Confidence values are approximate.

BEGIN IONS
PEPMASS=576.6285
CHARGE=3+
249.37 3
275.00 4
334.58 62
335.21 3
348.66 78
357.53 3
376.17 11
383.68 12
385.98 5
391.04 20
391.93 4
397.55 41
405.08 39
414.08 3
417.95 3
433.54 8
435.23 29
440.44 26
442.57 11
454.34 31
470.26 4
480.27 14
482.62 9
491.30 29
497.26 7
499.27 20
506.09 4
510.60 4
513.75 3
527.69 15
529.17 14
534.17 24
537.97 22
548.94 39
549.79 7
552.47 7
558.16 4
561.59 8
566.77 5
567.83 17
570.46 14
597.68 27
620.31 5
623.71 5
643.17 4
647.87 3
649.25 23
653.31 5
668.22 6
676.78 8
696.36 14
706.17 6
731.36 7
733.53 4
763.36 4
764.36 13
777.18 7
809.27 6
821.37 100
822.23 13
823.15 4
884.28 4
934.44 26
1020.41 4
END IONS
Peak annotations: y3 +FLR = 435.23; y4 +V = 534.17; y5 +D = 649.25; y6 +D = 764.36; y7 +G = 821.37; y8 +L = 934.44; b2 +(+229.16)-LH = 480.27; b4 2+ +S(+79.97)F = 397.55; b5 2+ +L = 454.34; b6 2+ +G = 482.62; b8 2+ +DD = 597.68; b4-H3PO4 = 696.36; b4-H3PO4 2+ = 348.66; b5-H3PO4 2+ = 405.08; b7-H3PO4 2+ = 491.30; b8-H3PO4 2+ = 548.94; y7 isotope = 822.23
Sequence: (+229.16)-LHS(+79.97)FLGDDVFLR (99%)
Formula: C74[13C]4H120N18[15N]O23P | Calculated mass: 1726.8647 Da | Protein match: Glycogen phosphorylase, liver form (PYGL, P06737) | Organism: Homo sapiens | Precursor neutral mass: 1726.864 Da | Order not shown by the fragments: L1-H2, S3-F4, F10-R12

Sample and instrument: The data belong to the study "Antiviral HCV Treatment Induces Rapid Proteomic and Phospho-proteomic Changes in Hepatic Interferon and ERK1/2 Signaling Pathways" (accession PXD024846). Biological source: Homo sapiens. Recorded for this sample: material: liver biopsy; clinical group: chronic hepatitis C virus infection; treatment: before and after direct-acting antiviral therapy mixed in TMT plex. MS/MS acquired on Orbitrap Fusion. Fragments were measured at unit resolution, so match them within 0.5 m/z.